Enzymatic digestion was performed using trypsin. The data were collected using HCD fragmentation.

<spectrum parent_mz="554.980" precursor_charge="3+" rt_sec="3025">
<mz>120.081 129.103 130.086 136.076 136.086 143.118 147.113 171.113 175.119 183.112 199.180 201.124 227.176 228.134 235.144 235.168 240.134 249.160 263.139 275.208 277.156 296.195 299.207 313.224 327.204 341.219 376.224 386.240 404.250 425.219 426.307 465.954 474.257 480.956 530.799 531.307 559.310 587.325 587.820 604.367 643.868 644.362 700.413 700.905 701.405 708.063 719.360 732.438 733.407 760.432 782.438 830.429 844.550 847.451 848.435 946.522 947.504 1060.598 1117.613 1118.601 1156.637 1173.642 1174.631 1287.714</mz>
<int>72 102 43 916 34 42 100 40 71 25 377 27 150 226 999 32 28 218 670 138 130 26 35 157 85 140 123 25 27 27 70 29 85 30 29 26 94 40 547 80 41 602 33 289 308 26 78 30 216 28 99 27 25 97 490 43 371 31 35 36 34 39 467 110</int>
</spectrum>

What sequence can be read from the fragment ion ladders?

Converting the precursor at m/z 554.980 (3+) to neutral mass gives 1661.918 Da.

For the y series, read from the C-terminus and start from water plus a proton (19.018):
y1 147.113: +128.095 = K
y2 275.208: +128.095 = K
y3 404.250: +129.042 = maybe E
y5 604.367: +200.117 = a gap (could be L/I + S, or T + V, in either order)
y6 733.407: +129.040 = E
y7 848.435: +115.028 = D
y8 947.504: +99.069 = V
y9 1060.598: +113.094 = L/I
y10 1117.613: +57.015 = G
y11 1174.631: +57.018 = G
y12 1287.714: +113.083 = L/I
Remainder from the last y ion to MH+: 375.21 = a gap, left open

The b series goes from the N-terminus, and its starting value is a proton (1.007):
b2 263.139: +262.132 = a gap (could be V + Y, in either order)
b3 376.224: +113.085 = L/I

Result: [262.132]LLGGLVDE[200.117][129.042]KK, incomplete where a mass is shown. Read L as L or I.

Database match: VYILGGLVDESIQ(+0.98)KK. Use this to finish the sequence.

VY weighs 262.132, for the gap of 262.132.
SI weighs 200.116, for the gap of 200.117.
Q(+0.98) weighs 129.043, for the gap of 129.042.
Whole peptide: calculated 1661.924 Da, measured 1661.918.

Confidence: very high, 99%
What each peak is: {"y1-H2O": 129.103, "y1-NH3": 130.086, "imm. Y": 136.076, "int(LG-CO)": 143.118, "y1": 147.113, "int(LG)": 171.113, "int(SI-H2O)": 183.112, "int(IL-CO)": 199.180, "int(SI)": 201.124, "int(IL)": 227.176, "int(LGG)": 228.134, "a2": 235.144, "int(YI-CO)": 249.160, "b2": 263.139, "y2": 275.208, "int(YI)": 277.156, "int(GGLV)": 327.204, "int(ILGG)": 341.219, "b3": 376.224, "y3-H2O": 386.240, "y3": 404.250, "y8^2+": 474.257, "y9^2+": 530.799, "y10^2+": 559.310, "y11^2+": 587.820, "y5": 604.367, "y12^2+": 644.362, "y13^2+": 700.905, "y13^2+ isotope": 701.405, "y6": 733.407, "y14^2+": 782.438, "y7-H2O": 830.429, "y7": 848.435, "y8": 947.504, "y9": 1060.598, "y10": 1117.613, "y11": 1174.631, "y12": 1287.714}